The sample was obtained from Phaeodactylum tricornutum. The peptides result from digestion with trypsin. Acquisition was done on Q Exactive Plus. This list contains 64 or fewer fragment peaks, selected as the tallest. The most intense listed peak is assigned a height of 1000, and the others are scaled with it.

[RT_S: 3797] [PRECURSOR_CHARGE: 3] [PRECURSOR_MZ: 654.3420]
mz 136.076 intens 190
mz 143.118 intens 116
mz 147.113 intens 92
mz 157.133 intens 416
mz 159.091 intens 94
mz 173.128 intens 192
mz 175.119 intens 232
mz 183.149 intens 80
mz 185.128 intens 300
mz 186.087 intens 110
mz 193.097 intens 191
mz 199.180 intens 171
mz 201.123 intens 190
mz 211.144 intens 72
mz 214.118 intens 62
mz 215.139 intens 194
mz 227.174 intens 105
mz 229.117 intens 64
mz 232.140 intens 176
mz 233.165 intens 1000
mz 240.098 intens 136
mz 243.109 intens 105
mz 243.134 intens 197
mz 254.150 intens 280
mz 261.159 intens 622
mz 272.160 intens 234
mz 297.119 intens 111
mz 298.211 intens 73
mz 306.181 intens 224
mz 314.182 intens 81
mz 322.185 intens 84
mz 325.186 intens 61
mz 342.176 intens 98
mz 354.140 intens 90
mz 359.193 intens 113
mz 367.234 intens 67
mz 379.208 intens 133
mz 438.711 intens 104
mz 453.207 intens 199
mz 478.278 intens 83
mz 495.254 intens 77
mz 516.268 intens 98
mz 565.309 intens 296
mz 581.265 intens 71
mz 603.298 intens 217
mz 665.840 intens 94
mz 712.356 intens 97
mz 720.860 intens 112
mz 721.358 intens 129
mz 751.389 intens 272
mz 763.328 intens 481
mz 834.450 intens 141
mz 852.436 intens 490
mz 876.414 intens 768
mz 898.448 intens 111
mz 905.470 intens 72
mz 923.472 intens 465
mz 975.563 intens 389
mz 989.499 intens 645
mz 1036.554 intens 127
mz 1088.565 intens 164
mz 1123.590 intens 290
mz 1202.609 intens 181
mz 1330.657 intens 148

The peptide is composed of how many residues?
It has 17 residues.

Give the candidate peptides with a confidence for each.
FLLEQGANVILC[+57.0215]SHFGR
How sure: 0.99

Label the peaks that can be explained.
175.119 -> y1, 232.140 -> y2, 379.208 -> y3, 516.268 -> y4, 603.298 -> y5, 763.328 -> y6, 876.414 -> y7, 438.711 -> y7 2+, 989.499 -> y8, 495.254 -> y8 2+, 1088.565 -> y9, 1202.609 -> y10, 1330.657 -> y12, 665.840 -> y12 2+, 261.159 -> b2, 720.860 -> y13-H2O 2+, 721.358 -> y13-NH3 2+, 233.165 -> a2, 186.087 -> int(QG), 199.180 -> int(LL-CO), 214.118 -> int(NV), 215.139 -> int(LE-CO), 227.174 -> int(LL), 243.109 -> int(GAN), 243.134 -> int(LE), 342.176 -> int(GANV)

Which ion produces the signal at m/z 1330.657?
The ion at m/z 1330.657 is y12, corresponding to the last 12 residues (GANVILCSHFGR), charge 1+.

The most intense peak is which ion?
The signal at m/z 233.165 is annotated a2: the first 2 residues (FL), charge 1+, minus CO.